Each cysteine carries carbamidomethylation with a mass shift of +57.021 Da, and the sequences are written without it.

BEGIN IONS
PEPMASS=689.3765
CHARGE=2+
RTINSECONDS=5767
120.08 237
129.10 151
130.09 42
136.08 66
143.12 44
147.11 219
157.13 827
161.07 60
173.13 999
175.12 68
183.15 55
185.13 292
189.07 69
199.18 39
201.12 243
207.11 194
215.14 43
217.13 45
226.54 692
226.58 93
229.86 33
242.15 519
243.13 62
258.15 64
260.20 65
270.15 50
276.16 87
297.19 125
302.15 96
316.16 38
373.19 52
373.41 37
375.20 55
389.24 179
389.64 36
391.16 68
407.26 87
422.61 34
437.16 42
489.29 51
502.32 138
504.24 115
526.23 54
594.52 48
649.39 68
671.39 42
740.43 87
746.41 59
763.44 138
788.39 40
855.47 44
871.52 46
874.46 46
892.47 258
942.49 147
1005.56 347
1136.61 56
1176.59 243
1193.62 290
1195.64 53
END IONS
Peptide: ALGMLENFILEK
ID confidence: 99%
Formula: C63H104N14O18S; Intensity explained: 57%; Backbone bonds with an ion: 10 of 11; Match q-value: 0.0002; Protein match: Copper amine oxidase N-terminal domain-containing protein (CBS1_02210, A0ABX5QQH7); Order not fixed by the main ion series: A1-L2
Ion assignments: {"y1": 147.11, "y2": 276.16, "y3": 389.24, "y4": 502.32, "y5": 649.39, "y6": 763.44, "y7": 892.47, "y8": 1005.56, "y9": 1136.61, "y10": 1193.62, "b2": 185.13, "b3": 242.15, "b4": 373.19, "y1-H2O": 129.10, "y1-NH3": 130.09, "y2-H2O": 258.15, "y6-NH3": 746.41, "y7-H2O": 874.46, "y10-NH3": 1176.59, "a2": 157.13, "internal GM-CO": 161.07, "internal GM": 189.07, "internal LE-CO": 215.14, "internal LE": 243.13, "internal LGM": 302.15, "internal NFI": 375.20, "internal ENF": 391.16, "internal LENF": 504.24, "immonium F": 120.08}

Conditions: The sample was obtained from Fervidobacterium changbaicum. Conditions of this sample: strain: CBS-1; genome: CP026721. Protease used: trypsin. The spectra were recorded on Orbitrap Exploris 480.